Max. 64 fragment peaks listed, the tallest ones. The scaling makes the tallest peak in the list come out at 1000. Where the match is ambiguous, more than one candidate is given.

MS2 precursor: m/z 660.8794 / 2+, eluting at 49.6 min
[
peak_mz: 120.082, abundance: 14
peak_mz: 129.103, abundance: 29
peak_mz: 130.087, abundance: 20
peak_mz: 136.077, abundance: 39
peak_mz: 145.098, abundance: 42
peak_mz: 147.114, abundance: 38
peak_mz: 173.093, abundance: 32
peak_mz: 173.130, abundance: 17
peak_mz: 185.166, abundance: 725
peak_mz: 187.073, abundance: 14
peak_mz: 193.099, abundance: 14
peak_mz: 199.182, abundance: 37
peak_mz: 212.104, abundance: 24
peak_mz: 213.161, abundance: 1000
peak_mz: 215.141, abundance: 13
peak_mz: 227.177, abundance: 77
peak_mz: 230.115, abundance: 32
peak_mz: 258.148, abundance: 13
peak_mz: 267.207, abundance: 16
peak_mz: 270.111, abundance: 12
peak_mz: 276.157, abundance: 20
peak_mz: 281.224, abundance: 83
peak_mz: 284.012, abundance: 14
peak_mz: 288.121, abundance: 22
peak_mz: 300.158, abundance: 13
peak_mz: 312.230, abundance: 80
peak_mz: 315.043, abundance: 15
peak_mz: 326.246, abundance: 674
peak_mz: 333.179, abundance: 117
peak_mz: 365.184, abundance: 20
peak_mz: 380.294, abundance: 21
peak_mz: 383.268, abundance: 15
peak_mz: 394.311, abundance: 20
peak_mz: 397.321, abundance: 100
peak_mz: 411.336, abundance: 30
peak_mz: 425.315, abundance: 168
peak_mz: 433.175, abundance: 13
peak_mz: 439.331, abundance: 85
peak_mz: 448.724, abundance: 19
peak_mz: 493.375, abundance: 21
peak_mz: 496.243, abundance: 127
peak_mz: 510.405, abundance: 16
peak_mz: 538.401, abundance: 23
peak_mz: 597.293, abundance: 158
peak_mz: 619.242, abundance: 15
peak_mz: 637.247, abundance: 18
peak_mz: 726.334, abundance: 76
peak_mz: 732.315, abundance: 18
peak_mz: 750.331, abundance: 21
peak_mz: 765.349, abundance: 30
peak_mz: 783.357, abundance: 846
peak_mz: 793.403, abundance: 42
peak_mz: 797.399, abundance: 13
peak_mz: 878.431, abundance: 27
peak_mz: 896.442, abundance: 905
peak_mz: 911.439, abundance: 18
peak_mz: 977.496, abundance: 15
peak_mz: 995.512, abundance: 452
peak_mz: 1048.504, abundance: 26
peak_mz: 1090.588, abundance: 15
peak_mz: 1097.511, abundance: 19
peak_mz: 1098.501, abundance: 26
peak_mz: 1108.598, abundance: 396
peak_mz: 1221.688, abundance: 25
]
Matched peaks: 129.10 y1-H2O, 130.09 y1-NH3, 136.08 imm Y, 147.11 y1, 185.17 a2, 187.07 internal GE, 199.18 internal LL-CO, 213.16 b2, 227.18 internal LL, 258.15 y2-H2O, 270.11 internal GET-H2O, 276.16 y2, 288.12 internal GET, 300.16 internal LGE, 326.25 b3, 333.18 y3, 383.27 internal LVLG, 397.32 a4, 425.32 b4, 439.33 internal LLVL, 448.72 y8++, 496.24 y4, 510.41 a5, 538.40 b5, 597.29 y5, 726.33 y6, 765.35 y7-H2O, 783.36 y7, 878.43 y8-H2O, 896.44 y8, 977.50 y9-H2O, 995.51 y9, 1090.59 y10-H2O, 1108.60 y10, 1221.69 y11
Shortlist:
* VLLVLGETYGEK | confident
Monoisotopic mass: 1319.7337 Da
Mass error: +8.0 ppm
Share of listed intensity explained: 90%
Bond coverage: 11 of 11
Source protein: Toll-like receptor 1 (TLR1, Q15399)
Organism: Homo sapiens
Precursor neutral mass: 1319.744 Da

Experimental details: Sample origin: Homo sapiens. Protein digestion was performed with trypsin. MS2 fragmentation method: HCD.